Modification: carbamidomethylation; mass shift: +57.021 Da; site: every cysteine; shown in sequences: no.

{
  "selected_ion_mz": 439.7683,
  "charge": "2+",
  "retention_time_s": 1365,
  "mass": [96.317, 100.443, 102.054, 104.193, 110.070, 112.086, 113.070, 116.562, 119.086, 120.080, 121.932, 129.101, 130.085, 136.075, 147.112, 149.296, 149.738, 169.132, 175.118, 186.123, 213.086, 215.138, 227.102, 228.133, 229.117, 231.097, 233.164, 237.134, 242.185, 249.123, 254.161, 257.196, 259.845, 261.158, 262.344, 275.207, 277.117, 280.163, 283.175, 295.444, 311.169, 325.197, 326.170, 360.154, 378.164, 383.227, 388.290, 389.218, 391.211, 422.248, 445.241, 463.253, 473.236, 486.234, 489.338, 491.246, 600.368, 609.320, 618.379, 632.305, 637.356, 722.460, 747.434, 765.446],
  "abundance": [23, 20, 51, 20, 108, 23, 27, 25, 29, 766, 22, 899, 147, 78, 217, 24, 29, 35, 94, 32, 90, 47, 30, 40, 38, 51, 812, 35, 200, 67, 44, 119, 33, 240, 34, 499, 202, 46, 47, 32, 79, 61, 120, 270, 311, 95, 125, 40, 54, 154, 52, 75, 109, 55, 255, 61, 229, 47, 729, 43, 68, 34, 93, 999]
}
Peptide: IFETIKK (medium); or LFETLKK (very low)
Leucine and isoleucine cannot be told apart here.
Precursor neutral mass: 877.522 Da
Annotation, assuming the first: imm(E) 102.054; imm(F) 120.080; y1-H2O 129.101; y1-NH3 130.085; y1 147.112; internal ET-H2O 213.086; internal TI 215.138; internal ET 231.097; a2 233.164; internal IK 242.185; internal FE-CO 249.123; y2-H2O 257.196; b2 261.158; y2 275.207; internal FE 277.117; internal FET-H2O 360.154; internal FET 378.164; y6^2 383.227; y3 388.290; a4 463.253; b4-H2O 473.236; y4 489.338; b4 491.246; y5-H2O 600.368; y5 618.379; y6-H2O 747.434; y6 765.446

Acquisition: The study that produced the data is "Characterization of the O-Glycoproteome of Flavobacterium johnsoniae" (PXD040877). Species of origin: Flavobacterium johnsoniae UW101. Sample details: strain: UW101; material: soluble fraction; extract: SDS-PAGE gel bands, trypsin digest. Proteolysis was carried out with trypsin. Recorded on Orbitrap Fusion Lumos.